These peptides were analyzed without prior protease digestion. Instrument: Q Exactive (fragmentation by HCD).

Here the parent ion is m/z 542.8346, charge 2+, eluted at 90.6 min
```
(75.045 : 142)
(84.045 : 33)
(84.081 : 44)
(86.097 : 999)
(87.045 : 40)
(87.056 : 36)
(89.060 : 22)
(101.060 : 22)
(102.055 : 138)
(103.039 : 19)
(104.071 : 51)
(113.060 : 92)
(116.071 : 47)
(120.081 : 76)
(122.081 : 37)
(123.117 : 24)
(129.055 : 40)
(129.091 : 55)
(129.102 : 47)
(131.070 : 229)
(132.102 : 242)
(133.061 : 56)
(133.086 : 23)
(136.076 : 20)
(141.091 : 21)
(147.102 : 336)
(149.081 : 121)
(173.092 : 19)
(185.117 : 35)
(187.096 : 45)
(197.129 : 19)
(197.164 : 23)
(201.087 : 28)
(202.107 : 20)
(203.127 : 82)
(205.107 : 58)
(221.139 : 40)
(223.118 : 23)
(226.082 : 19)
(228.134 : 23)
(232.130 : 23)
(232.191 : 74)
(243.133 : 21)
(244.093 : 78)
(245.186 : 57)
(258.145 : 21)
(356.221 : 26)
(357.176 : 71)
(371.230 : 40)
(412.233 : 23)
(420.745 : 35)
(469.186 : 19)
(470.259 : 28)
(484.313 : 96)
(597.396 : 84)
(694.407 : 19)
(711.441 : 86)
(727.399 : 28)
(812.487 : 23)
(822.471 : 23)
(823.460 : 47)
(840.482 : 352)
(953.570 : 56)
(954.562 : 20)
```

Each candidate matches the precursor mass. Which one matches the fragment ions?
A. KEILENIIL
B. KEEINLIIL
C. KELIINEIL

It's C: KELIINEIL.

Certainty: 99%
Peaks accounted for: 86.097 = L/I immonium, 840.482 = b7, 132.102 = y1, 102.055 = E immonium, 484.313 = b4, 711.441 = b6, 597.396 = b5, 244.093 = internal NE, 357.176 = internal INE, 245.186 = y2, 953.570 = b8, 823.460 = b7-NH3, 84.081 = K-NH3 immonium, 371.230 = b3, 87.056 = N immonium, 420.745 = b7²⁺, 84.045 = E-H2O immonium, 470.259 = y4-H2O, 356.221 = b6²⁺, 412.233 = b7-NH3²⁺, 228.134 = internal IN, 822.471 = b7-H2O, 812.487 = a7, 243.133 = internal EL, 258.145 = b2, 694.407 = b6-NH3, 226.082 = internal NE-H2O